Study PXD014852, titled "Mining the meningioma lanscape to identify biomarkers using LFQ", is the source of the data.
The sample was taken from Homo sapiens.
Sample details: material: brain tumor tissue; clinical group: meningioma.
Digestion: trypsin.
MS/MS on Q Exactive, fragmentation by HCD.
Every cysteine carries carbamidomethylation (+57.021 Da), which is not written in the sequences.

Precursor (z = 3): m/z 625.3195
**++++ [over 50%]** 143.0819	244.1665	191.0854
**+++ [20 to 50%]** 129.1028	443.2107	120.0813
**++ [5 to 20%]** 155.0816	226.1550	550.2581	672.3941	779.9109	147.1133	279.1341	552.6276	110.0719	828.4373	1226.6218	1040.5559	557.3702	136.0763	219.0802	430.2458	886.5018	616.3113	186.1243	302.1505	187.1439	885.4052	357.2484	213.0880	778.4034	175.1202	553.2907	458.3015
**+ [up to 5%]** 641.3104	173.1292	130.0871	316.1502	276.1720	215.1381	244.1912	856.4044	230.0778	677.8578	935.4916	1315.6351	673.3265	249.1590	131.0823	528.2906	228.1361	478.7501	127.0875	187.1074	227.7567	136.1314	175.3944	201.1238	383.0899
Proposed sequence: SMPGFKGEGPDVDVTLPK
Confidence: 0.99
Molecular formula: C83H132N20O27S | Mass error: +4.0 ppm | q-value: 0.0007 | Protein match: Neuroblast differentiation-associated protein AHNAK (AHNAK, Q09666) | Protein positions: 4325-4342 | Protein's organism: Homo sapiens | Cleavage: one end was not made by the enzyme | Residues the ladder does not order: S1-M2, G4-F5, G7-E8, G9-P10, D11-V12
Peak assignments:
y2	244.1665
a2	191.0854
y1-18	129.1028
immonium F	120.0813
internal PG	155.0816
y2-18	226.1550
y6	672.3941
y15^2	779.9109
y1	147.1133
y16^3	552.6276
y16^2	828.4373
y12	1226.6218
y10	1040.5559
y5	557.3702
b2	219.0802
internal PGFK	430.2458
y8	886.5018
internal PGFKGE	616.3113
internal KG	186.1243
internal PGF	302.1505
internal TL-28	187.1439
y3	357.2484
internal PD	213.0880
y4	458.3015
internal VT-28	173.1292
y1-17	130.0871
b6-17^2	316.1502
internal FK	276.1720
internal TL	215.1381
y13^2	677.8578
internal PG-28	127.0875
internal VT	201.1238